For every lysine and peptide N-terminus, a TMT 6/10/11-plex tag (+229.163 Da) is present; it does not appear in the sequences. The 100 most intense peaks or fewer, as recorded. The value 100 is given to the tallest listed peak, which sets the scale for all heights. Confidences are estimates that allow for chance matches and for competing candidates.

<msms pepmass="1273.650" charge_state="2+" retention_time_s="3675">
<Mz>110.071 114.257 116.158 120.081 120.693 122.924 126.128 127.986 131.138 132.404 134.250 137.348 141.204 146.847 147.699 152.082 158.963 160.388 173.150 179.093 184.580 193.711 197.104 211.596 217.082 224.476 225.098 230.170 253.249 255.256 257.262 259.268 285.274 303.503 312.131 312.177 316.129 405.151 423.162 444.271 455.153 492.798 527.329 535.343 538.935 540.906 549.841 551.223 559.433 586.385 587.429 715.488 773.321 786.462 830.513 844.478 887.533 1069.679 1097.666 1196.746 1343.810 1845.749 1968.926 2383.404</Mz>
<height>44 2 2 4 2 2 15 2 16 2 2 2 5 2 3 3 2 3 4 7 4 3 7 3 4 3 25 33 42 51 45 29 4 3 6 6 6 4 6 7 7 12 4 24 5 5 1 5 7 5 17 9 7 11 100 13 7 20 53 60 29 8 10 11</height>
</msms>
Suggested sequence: KQDGPIVFIDDSHSESQW
Confidence: 99%
Runners-up: none
Elemental formula: C108[13C]8H174N26[15N]2O36; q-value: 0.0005; Measured neutral mass: 2545.285 Da
Peak identities: 110.071 = imm(H), 120.081 = imm(F), 126.128 = reporter, 131.138 = reporter, 197.104 = int. SH-CO, 217.082 = int. SE, 225.098 = int. SH, 230.170 = cleaved tag, 312.131 = int. SHS, 316.129 = y2-NH3, 455.153 = int. DDSH, 559.433 = a1, 587.429 = b1, 715.488 = b2, 773.321 = y6, 786.462 = b10^2, 830.513 = b3, 887.533 = b4, 1069.679 = a6, 1097.666 = b6, 1196.746 = b7, 1343.810 = b8

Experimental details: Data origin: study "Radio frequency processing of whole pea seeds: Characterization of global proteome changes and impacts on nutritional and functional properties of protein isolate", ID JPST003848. Source organism: Lathyrus oleraceus subsp. oleraceus. The enzyme used for digestion was trypsin. Measured on Q Exactive.